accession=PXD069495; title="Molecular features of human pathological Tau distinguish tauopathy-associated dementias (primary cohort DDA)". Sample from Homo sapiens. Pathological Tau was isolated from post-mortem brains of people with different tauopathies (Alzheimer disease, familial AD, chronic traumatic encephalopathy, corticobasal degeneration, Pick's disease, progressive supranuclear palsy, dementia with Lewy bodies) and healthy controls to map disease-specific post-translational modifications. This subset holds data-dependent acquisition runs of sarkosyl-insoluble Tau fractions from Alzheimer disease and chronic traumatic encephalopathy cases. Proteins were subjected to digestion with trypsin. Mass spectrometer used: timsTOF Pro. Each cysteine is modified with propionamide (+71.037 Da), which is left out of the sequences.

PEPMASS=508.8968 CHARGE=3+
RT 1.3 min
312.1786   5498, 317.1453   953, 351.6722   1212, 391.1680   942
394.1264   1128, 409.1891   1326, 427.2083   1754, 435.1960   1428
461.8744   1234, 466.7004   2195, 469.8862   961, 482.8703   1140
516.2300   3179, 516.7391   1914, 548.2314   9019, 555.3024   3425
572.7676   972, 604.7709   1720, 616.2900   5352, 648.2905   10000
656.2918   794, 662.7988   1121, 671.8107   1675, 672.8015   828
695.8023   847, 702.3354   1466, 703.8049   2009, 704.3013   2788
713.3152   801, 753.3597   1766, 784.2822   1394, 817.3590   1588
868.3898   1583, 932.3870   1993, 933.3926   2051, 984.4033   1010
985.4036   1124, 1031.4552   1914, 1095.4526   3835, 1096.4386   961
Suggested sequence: TQSIYDDM[Oxidation]KN[Deamidated]HR [secure, 99%]
Molecular formula: C62H97N19O24S
Theoretical neutral mass: 1523.6675 Da
Precursor mass error: +0.7 ppm
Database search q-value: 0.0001
Source protein: Excitatory amino acid transporter 2 (SLC1A2, P43004)
Residues: 519-530
Organism: Homo sapiens
Precursor neutral mass: 1523.669 Da
Marked peaks:
312.1786: y2
427.2083: y3
555.3024: y4
702.3354: y5
351.6722: y5²⁺
817.3590: y6
409.1891: y6²⁺
932.3870: y7
466.7004: y7²⁺
1095.4526: y8
548.2314: y8²⁺
604.7709: y9²⁺
648.2905: y10²⁺
317.1453: b3
868.3898: y7-CH4SO
1031.4552: y8-CH4SO
516.2300: y8-CH4SO²⁺
616.2900: y10-CH4SO²⁺
703.8049: y11-NH3²⁺
391.1680: internal DM[Oxidation]K
394.1264: internal YDD
704.3013: y11-NH3²⁺+i
933.3926: y7+i